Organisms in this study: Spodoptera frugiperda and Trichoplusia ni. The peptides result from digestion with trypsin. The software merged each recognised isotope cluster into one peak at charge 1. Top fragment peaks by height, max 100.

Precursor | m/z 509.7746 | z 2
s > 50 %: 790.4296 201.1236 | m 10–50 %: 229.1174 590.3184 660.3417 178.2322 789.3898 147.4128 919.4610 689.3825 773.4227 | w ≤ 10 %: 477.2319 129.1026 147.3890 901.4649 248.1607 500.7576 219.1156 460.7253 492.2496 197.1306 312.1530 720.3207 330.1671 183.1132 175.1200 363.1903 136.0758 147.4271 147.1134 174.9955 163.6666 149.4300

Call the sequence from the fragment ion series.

The 2+ precursor at m/z 509.7746 corresponds to a neutral mass of 1017.535 Da.

y series (read from the C-terminus; start 19.018, water plus a proton):
y1 147.1134: +128.0956 = K
y2 248.1607: +101.0473 = T
y3 363.1903: +115.0296 = D
y4 477.2319: +114.0416 = N
y5 590.3184: +113.0865 = L/I
y6 689.3825: +99.0641 = V
y7 790.4296: +101.0471 = T
y8 919.4610: +129.0314 = E
Mass difference, last y ion to MH+: 99.08 = V

b ions read from the N-terminal end; the starting point is a proton (1.007):
b2 229.1174: +228.1101 = tentatively D + L/I, or E + V, or M + P, order unknown
b3 330.1671: +101.0497 = T

The matched peptide reads VETVLNDTK and has a calculated mass of 1017.534 Da. Note that the steps do not separate L from I.

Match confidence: 0.99
Fragment ions: y7 (790.4296); a2 (201.1236); b2 (229.1174); y5 (590.3184); y8 (919.4610); y6 (689.3825); y4 (477.2319); y1-H2O (129.1026); y8-H2O (901.4649); y2 (248.1607); b3-H2O (312.1530); b3 (330.1671); y3 (363.1903); y1 (147.1134)